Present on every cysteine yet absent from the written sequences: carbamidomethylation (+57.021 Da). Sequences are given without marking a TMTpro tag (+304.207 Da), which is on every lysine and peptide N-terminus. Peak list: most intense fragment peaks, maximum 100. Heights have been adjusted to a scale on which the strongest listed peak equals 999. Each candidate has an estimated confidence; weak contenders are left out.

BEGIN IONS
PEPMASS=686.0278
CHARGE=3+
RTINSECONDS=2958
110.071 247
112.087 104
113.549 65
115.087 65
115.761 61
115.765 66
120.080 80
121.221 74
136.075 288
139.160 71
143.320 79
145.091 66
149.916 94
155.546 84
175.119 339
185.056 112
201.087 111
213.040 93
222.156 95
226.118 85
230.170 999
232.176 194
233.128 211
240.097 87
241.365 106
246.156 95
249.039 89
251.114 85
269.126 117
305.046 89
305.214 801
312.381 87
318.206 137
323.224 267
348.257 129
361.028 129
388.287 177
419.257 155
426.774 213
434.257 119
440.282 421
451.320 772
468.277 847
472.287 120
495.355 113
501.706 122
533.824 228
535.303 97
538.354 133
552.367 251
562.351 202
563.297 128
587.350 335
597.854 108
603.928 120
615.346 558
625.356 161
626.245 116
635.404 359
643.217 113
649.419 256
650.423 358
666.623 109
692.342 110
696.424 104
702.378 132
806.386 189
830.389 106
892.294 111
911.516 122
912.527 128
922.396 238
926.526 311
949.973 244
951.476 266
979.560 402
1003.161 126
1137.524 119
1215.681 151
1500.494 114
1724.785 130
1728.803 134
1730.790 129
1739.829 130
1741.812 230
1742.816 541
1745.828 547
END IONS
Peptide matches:
1. EEEDDTERLPSK (confidence 90%)
Chemical formula: C74[13C]14H144N18[15N]4O33 | Monoisotopic mass: 2055.0617 Da | Matched intensity: 18% | Source protein: Protein canopy homolog 4 (Cnpy4, Q8BQ47) | Residues: 32-43 | Neutral mass: 2055.062 Da | Order taken from the database: T6-L9
Interpreted peaks:
m/z 112.087: R-NH3 immonium
m/z 305.214: tag ion
m/z 318.206: y3^2
m/z 434.257: b1
m/z 451.320: y1
m/z 535.303: a2
m/z 538.354: y2
m/z 563.297: b2
m/z 625.356: y8^2
m/z 635.404: y3
m/z 692.342: b3
m/z 922.396: b5

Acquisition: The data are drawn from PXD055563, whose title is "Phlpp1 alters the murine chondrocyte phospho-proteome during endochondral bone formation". The sample analysed here came from Mus musculus. Recorded for this sample: material: chondrocytes; extract: total protein (unenriched); fraction: 08. Digestion protease: trypsin. The data come from Orbitrap Fusion Lumos.